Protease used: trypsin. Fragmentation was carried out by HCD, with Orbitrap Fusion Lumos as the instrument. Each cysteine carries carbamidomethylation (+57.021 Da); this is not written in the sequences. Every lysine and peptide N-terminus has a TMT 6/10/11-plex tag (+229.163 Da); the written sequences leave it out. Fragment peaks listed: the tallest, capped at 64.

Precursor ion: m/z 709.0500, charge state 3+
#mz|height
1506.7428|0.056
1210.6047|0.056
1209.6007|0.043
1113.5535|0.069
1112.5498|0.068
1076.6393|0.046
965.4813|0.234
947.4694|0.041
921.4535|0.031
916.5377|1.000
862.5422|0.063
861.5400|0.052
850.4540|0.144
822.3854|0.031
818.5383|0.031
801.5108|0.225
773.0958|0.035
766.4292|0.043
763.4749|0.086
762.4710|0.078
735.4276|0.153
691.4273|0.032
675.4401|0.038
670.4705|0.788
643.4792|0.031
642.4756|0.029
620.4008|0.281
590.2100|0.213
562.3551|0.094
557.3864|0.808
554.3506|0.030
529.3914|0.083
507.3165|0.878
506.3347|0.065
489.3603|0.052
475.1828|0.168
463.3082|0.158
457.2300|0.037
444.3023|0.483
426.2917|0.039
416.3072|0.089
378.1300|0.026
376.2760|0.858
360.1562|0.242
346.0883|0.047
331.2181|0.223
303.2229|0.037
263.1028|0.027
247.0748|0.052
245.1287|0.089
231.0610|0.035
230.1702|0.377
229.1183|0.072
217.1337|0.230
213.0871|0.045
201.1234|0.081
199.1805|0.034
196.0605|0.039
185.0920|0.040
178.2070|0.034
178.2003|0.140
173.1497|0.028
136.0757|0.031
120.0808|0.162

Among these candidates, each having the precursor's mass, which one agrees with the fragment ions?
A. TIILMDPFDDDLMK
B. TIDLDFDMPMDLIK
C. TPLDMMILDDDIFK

A, namely TIILMDPFDDDLMK. Matches among the b and y ions: 14 for A, 4 for B and 2 for C.

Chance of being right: 99%
Peak assignments: 376.2760 y1+ +K | 507.3165 y2+ +M | 620.4008 y3+ +L | 735.4276 y4+ +D | 850.4540 y5+ +D | 965.4813 y6+ +D | 1112.5498 y7+ +F | 1209.6007 y8+ +P | 331.2181 b1+ +T | 444.3023 b2+ +I | 557.3864 b3+ +I | 670.4705 b4+ +L | 801.5108 b5+ +M | 916.5377 b6+ +D | 947.4694 y6-H2O+ | 426.2917 b2-H2O+ | 303.2229 a1+ | 416.3072 a2+ | 529.3914 a3+ | 642.4756 a4+ | 185.0920 int DP-CO | 201.1234 int DL-CO | 213.0871 int DP | 217.1337 int PF-CO | 229.1183 int DL | 231.0610 int DD | 245.1287 int PF | 247.0748 int MD | 263.1028 int FD | 346.0883 int DDD | 360.1562 int LMD | 378.1300 int FDD | 475.1828 int DPFD | 590.2100 int PFDDD | 120.0808 imm F | 230.1702 cleaved tag | 1113.5535 y7+ 13C | 1210.6047 y8+ 13C